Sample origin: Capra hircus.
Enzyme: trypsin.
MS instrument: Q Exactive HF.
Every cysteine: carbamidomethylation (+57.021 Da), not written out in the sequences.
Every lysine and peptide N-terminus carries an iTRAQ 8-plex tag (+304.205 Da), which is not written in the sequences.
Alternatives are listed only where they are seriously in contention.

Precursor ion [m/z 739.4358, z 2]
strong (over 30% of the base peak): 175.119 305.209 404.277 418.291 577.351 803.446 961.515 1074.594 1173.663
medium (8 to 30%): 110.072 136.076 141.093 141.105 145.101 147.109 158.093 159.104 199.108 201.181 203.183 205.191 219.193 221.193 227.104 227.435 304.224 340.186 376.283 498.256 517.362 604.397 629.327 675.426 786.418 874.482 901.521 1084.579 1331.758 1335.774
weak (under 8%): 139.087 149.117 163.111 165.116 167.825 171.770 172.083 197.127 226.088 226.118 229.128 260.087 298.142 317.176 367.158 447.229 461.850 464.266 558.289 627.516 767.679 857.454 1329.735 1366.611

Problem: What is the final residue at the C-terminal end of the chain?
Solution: Residue: arginine (R).

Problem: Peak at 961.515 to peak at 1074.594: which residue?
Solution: That is a gap of 113.079, so it matches leucine or isoleucine (L/I) (residue mass 113.084).

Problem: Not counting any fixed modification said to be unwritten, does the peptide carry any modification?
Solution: Modifications to report: none.

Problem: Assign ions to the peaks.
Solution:
175.119: y1
464.266: y4
577.351: y5
803.446: y7
874.482: y8
961.515: y9
1074.594: y10
404.277: b1
517.362: b2
604.397: b3
675.426: b4
901.521: b6
158.093: y1-NH3
229.128: y2-NH3
447.229: y4-NH3
786.418: y7-NH3
857.454: y8-NH3
376.283: a1
199.108: PE-CO internal
227.104: PE internal
298.142: APE internal
340.186: PEL internal
558.289: PELFA internal
629.327: PELFAA internal

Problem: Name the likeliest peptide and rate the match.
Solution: VLSAPELFAAR
Posterior probability: 0.99

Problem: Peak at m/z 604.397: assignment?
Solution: At m/z 604.397: b3, corresponding to the first 3 residues (VLS), charge 1+.